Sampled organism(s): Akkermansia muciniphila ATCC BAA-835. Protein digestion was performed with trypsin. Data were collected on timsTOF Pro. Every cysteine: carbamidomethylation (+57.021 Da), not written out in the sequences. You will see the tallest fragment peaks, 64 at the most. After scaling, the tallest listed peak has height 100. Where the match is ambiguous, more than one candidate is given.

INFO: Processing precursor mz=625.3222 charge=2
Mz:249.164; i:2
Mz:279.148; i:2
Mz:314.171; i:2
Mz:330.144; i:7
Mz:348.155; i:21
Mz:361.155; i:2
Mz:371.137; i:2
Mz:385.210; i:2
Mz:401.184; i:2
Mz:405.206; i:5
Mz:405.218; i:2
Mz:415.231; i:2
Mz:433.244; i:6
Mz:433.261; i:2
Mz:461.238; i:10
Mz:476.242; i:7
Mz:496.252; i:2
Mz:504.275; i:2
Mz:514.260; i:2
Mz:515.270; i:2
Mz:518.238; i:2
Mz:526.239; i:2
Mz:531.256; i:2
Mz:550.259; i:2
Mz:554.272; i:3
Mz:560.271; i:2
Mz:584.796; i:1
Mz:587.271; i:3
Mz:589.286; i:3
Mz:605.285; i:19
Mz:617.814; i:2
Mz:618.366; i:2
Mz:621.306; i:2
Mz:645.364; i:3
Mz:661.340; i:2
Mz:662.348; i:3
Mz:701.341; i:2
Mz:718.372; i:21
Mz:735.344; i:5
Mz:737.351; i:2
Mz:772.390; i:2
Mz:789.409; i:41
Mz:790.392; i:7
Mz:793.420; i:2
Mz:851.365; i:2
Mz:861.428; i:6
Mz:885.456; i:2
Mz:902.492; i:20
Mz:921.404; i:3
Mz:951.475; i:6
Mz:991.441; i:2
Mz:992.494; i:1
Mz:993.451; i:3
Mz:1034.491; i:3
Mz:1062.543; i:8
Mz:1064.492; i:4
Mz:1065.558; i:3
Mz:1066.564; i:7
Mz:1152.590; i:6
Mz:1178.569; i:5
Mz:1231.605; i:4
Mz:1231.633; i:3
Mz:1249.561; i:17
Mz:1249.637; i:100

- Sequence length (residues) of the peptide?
  It has 12 residues.

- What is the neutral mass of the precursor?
  The value is 1248.630 Da, the product of (m/z − 1.00728) and 2.

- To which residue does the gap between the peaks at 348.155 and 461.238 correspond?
  For a gap of 113.083, the match is leucine or isoleucine (L/I), with residue mass 113.084.

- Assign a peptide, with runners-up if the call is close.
  PSYIAIEANSGK [firm, 99%]

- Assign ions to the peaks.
  int(AIE) 314.17, b3-H2O 330.14, b3 348.16, int(AIEA) 385.21, y4 405.21, a4 433.24, b4 461.24, y5 476.24, b5-H2O 514.26, y6-H2O 587.27, y6 605.29, b6 645.36, y7-NH3 701.34, y7 718.37, y8-NH3 772.39, y8 789.41, y9-NH3 885.46, y9 902.49, y10 1065.56, y11 1152.59, precursor 1249.64

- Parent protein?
  Peptidase S11 D-alanyl-D-alanine carboxypeptidase 1 (Amuc_1480, B2UL29), residues 25 to 36.